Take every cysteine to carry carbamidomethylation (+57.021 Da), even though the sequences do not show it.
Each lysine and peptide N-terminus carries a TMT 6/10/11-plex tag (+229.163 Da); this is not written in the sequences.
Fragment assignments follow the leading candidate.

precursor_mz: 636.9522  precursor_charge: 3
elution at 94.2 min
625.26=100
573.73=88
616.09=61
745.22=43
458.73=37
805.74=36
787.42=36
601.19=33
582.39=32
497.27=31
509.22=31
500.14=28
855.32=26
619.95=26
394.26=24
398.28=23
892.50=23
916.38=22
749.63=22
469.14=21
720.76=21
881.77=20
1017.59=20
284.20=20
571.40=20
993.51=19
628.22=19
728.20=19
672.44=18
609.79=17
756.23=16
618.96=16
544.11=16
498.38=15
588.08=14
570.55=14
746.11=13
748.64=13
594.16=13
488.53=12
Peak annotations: y2 284.20, y3 or b2-H2O 398.28, b7^2+ 458.73, y4 469.14, y8^2+ 497.27, b8^2+ 509.22, b4 544.11, b9-H2O^2+ 573.73, b5 601.19, y5 616.09, b11^2+ 720.76, y6-NH3 728.20, y6 745.22, y6 iso1 746.11, b12^2+ 756.23, b6 787.42, b14^2+ 881.77, y7 892.50, b7 916.38, y8 993.51, b8 1017.59
Peptide matches:
#1 DAAGGWETFEM[+15.9949]ANHQ	high, 99%
Error: +1.9 ppm
Intensity explained: 57%
Bonds covered: 11 of 14
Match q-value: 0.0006
Taxon: Paratrimastix pyriformis
Observed mass: 1907.835 Da
Residues the ladder does not order: D1-G4

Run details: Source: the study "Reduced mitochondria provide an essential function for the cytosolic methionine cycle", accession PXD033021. The sample was prepared from Paratrimastix pyriformis. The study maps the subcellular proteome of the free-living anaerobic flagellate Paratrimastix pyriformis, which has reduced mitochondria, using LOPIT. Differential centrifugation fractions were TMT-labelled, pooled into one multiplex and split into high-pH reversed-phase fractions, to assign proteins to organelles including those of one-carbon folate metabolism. Sample conditions: material: cells; tmt channels: differential centrifugation subcellular fractions (LOPIT). Protease for the digest: trypsin. MS2 spectra: CID, acquired on Orbitrap Fusion. Fragment masses are of low resolution, good to about 0.5 m/z.